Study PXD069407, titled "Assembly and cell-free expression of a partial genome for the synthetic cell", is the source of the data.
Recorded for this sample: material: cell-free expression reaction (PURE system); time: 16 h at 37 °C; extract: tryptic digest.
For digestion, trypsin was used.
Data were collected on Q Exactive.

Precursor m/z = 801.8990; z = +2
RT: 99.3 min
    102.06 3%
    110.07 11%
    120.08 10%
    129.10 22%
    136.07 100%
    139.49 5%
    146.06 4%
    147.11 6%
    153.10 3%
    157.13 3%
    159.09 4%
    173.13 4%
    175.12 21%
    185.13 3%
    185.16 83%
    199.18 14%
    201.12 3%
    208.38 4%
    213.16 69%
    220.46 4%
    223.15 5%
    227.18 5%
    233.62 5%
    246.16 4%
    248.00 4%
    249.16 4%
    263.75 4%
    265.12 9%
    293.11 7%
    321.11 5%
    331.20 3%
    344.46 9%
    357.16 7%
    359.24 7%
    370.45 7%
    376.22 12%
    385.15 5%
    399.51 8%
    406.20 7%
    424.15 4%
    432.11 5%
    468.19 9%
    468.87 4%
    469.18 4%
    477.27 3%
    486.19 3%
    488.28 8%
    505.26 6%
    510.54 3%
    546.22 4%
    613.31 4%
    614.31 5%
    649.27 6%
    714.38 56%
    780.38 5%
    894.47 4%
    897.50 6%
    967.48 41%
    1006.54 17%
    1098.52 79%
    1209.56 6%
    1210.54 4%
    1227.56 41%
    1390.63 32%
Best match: VLYEMD(-18.01)GVPEELAR
ID confidence: 85%
Competing matches: -
Modifications: dehydration on D6 | Molecular formula: C71H111N17O23S | Calculated mass: 1601.7759 Da | Precursor mass error: +4.7 ppm | Order not shown by the fragments: V1-L2, D6-V8, P9-E10
Fragment ions: 136.07: Imm-Y; 185.16: a2; 1098.52: y10; 213.16: b2; 714.38: y6; 967.48: y9; 1227.56: y11; 1390.63: y12; 175.12: y1; 376.22: b3; 265.12: internal YE-CO; 488.28: y4; 293.11: internal YE; 359.24: y3; 406.20: internal LYE; 505.26: b4; 1209.56: y11-H2O; 385.15: internal MD(-18.01)GV; 246.16: y2; 1210.54: y11-NH3; 424.15: internal YEM; 477.27: a4; 185.13: internal LA; 102.06: Imm-E; 157.13: internal LA-CO